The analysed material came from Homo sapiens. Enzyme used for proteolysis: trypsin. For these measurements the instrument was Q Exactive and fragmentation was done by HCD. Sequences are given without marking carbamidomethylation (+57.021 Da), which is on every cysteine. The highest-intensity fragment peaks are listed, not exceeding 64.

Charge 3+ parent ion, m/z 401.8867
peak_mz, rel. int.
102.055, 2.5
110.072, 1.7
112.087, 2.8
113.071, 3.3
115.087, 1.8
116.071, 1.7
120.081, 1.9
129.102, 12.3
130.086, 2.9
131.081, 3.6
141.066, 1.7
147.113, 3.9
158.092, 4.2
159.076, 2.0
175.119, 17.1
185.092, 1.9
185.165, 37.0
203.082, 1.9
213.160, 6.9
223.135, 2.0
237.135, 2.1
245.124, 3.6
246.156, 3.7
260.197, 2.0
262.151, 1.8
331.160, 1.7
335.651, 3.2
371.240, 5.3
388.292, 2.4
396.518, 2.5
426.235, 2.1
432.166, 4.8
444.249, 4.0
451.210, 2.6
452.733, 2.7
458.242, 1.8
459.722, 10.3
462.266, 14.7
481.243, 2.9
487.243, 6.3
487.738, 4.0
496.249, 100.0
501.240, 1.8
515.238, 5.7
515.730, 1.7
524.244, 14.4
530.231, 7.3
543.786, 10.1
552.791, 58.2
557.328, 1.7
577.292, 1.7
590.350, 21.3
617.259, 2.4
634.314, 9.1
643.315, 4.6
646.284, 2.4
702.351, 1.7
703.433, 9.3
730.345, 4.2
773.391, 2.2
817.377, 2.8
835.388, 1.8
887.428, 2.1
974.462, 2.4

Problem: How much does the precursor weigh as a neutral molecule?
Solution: Computed: 1202.638 Da. Method: (m/z − 1.00728) × 3.

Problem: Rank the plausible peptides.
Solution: VLSNRGDSLSR (secure)

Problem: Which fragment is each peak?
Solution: y1 at 175.119, y2 at 262.151, y4 at 462.266, y5 at 577.292, y6 at 634.314, y8(2+) at 452.733, y9(2+) at 496.249, y10(2+) at 552.791, b2 at 213.160, y1-NH3 at 158.092, y2-NH3 at 245.124, y7-NH3 at 773.391, y8-NH3 at 887.428, y9-NH3 at 974.462, y9-H2O(2+) at 487.243, y9-NH3(2+) at 487.738, y10-H2O(2+) at 543.786, a2 at 185.165, Imm-R-NH3 at 112.087

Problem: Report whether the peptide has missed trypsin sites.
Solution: Missed sites: 1, after R5.

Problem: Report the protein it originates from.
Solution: Cdc42-interacting protein 4 (TRIP10, Q15642), residues 475 to 485.

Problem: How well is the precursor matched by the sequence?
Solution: The calculated m/z comes out at 401.8862, for an error of +1.3 ppm.

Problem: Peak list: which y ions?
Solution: y1, y2, y4, y5, y6, y8, y9 and y10.